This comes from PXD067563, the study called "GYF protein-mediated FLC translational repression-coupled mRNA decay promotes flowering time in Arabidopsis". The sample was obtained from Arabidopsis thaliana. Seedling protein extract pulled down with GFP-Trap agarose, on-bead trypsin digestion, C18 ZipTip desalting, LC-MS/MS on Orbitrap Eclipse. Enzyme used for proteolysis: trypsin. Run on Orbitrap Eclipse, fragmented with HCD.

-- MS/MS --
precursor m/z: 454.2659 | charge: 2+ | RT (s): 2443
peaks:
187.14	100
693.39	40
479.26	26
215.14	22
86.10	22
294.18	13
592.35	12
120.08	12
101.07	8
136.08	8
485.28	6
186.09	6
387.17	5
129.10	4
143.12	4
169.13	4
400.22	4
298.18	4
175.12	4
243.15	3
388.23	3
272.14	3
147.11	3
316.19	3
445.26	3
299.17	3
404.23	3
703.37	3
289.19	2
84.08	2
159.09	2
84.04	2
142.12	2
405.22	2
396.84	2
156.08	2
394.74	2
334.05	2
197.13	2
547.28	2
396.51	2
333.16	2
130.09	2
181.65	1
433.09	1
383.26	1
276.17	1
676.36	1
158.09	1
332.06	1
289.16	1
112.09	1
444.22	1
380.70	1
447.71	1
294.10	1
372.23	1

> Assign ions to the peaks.
y1 +K = 147.11, y2 +F = 294.18, y4 +GQ = 479.26, y5 +I = 592.35, y6 +T = 693.39, b2 +TL = 215.14, b3 +T = 316.19, y1-H2O = 129.10, y1-NH3 = 130.09, y2-H2O = 276.17, y3-H2O = 404.23, y3-NH3 = 405.22, y6-NH3 = 676.36, y7-H2O²⁺ = 394.74, b2-H2O = 197.13, b3-H2O = 298.18, a2 = 187.14, precursor-H2O²⁺ = 445.26, int. GQ-CO = 158.09, int. GQ = 186.09, int. IGQ = 299.17, int. GQF = 333.16, int. TIGQ = 400.22, immonium Q-NH3 = 84.04, immonium K-NH3 = 84.08, immonium L/I = 86.10, immonium Q = 101.07, immonium F = 120.08

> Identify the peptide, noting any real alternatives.
TLTIGQFK
How sure: almost certain, 99%

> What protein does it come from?
Vacuolar protein sorting-associated protein 29 (VPS29, Q9STT2), residues 75 to 82.

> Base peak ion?
What appears at m/z 187.14 is a2, namely the first 2 residues (TL), charge 1+, minus CO.

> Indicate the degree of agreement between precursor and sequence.
m/z (calc) = 454.2660; error = -0.2 ppm.